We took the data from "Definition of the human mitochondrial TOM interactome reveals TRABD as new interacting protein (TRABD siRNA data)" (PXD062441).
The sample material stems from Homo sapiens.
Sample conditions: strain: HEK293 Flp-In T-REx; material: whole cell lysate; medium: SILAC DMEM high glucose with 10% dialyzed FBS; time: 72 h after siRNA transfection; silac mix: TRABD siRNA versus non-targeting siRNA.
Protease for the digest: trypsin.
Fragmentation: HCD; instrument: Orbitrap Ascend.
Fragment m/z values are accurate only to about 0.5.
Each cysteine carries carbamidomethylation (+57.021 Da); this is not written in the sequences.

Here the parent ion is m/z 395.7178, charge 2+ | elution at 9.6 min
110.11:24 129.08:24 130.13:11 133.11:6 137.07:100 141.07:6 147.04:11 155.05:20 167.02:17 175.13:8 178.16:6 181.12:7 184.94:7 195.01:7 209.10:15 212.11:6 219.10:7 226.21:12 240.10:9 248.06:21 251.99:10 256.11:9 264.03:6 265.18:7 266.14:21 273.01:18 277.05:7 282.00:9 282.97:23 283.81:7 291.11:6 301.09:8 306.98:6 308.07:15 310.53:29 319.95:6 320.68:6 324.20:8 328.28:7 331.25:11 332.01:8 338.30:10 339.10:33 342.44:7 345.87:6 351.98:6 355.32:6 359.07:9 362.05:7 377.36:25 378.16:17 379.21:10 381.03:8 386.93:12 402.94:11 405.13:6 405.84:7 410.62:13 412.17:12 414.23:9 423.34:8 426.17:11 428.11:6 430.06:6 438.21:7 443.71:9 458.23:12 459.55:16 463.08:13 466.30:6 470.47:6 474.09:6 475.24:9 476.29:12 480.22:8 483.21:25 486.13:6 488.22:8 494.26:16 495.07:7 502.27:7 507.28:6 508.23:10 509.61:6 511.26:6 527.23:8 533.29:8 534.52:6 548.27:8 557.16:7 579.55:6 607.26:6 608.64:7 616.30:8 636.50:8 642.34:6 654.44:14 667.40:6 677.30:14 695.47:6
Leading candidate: LGHAEQK[Label:13C(6)15N(2)], near certain
Molecular formula: C27[13C]6H55N9[15N]2O11 | Calculated mass: 789.4225 Da | Precursor mass error: -1.8 ppm | Matched intensity: 26% | Bond coverage: 5 of 6 | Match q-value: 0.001 | Species: Homo sapiens | Observed mass: 789.421 Da
Peak assignments:
| m/z | ion |
|---|---|
| 110.11 | imm H |
| 137.07 | y_1-H2O+ |
| 155.05 | y_1+ |
| 266.14 | y_2-NH3+ |
| 308.07 | b_3+ |
| 339.10 | y_6++ |
| 386.93 | precursor-H2O++ |
| 412.17 | y_3+ |
| 483.21 | y_4+ |
| 508.23 | b_5+ |
| 677.30 | y_6+ |